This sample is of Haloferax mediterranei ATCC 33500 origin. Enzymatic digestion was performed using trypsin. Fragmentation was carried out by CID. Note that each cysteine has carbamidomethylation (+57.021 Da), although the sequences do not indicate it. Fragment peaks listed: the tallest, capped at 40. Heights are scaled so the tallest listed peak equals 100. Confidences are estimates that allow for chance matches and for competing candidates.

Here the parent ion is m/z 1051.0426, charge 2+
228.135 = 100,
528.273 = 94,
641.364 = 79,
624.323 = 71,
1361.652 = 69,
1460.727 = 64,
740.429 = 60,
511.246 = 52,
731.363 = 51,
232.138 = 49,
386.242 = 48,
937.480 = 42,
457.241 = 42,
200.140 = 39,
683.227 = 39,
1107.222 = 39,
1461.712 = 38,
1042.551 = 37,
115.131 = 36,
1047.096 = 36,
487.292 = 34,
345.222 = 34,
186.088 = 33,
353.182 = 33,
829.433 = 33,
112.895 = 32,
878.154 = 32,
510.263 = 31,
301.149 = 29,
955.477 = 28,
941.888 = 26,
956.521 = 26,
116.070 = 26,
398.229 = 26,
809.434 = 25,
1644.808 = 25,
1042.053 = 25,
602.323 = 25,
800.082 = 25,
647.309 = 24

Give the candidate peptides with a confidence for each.
NITGAAIVSDLDSIEDAALGR
Assignment confidence: 0.99

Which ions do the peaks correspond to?
232.138 -> y2 +GR, 345.222 -> y3 +L, 487.292 -> y5 +AA, 602.323 -> y6 +D, 731.363 -> y7 +E, 1361.652 -> y13, 1460.727 -> y14 +V, 937.480 -> y19++, 228.135 -> b2 +NI, 457.241 -> b5 +TGA, 528.273 -> b6 +A, 641.364 -> b7 +I, 740.429 -> b8 +V, 510.263 -> b6-H2O, 511.246 -> b6-NH3, 624.323 -> b7-NH3, 200.140 -> a2, 1042.053 -> prec-H2O++, 301.149 -> internal-TGAA, 1042.551 -> prec-H2O++ iso1

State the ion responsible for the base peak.
That peak, m/z 228.135, is b2: the first 2 residues (NI), charge 1+.

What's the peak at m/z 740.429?
Peak at m/z 740.429, assigned b8: the first 8 residues (NITGAAIV), charge 1+.